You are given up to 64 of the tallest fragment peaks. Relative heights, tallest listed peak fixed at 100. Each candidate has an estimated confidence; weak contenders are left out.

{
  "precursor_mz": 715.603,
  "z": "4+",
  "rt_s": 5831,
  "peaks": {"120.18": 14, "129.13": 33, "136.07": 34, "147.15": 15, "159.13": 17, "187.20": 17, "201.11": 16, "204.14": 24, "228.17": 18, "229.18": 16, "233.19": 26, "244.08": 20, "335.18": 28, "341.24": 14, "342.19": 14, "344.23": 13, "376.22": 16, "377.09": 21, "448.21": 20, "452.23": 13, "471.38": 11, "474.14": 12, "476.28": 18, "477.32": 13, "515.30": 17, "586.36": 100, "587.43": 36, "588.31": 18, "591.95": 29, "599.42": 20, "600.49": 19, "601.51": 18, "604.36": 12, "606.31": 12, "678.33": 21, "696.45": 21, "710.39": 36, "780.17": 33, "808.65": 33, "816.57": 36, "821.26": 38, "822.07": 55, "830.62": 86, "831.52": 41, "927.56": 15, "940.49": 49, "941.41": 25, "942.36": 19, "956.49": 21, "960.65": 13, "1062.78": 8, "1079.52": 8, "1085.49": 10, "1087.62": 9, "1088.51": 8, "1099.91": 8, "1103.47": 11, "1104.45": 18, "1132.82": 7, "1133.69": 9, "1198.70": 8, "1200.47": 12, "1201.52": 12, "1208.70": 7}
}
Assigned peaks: 120.18: imm. F, 129.13: y1-18, 136.07: imm. Y, 147.15: y1, 204.14: y2, 335.18: y3, 448.21: y4, 452.23: b4, 586.36: b15(3+), 599.42: b5, 606.31: y15(3+), 710.39: y6, 780.17: b13(2+), 830.62: b14(2+), 940.49: y8, 941.41: y8+i, 956.49: y16-18(2+), 960.65: b16(2+), 1079.52: y18-17(2+), 1085.49: y9-18, 1087.62: y18(2+), 1103.47: y9, 1132.82: b19(2+), 1200.47: y10
Candidates:
  VNTHFSFPLRLDMTPYTEDFLMGK | very high
Mods: none | Molecular formula: C131H195N31O37S2 | Matched intensity: 45% | Bonds covered: 14 of 23 | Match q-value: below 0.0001 | Species: Homo sapiens | Measured neutral mass: 2858.383 Da | Stretches of unproven order: V1-H4, F7-L9, R10-M13, T17-E18

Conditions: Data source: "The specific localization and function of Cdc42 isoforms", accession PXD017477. organism=Homo sapiens. Experimental condition: strain: HEK; material: cell lysate; extract: GFP-Trap immunoprecipitation, on-bead trypsin/LysC digest; time: 2 days after transfection. Proteolysis was carried out with trypsin. The instrument in this experiment was Orbitrap Fusion; ions were fragmented by HCD. Low-resolution MS/MS; allow 0.5 m/z on fragment masses.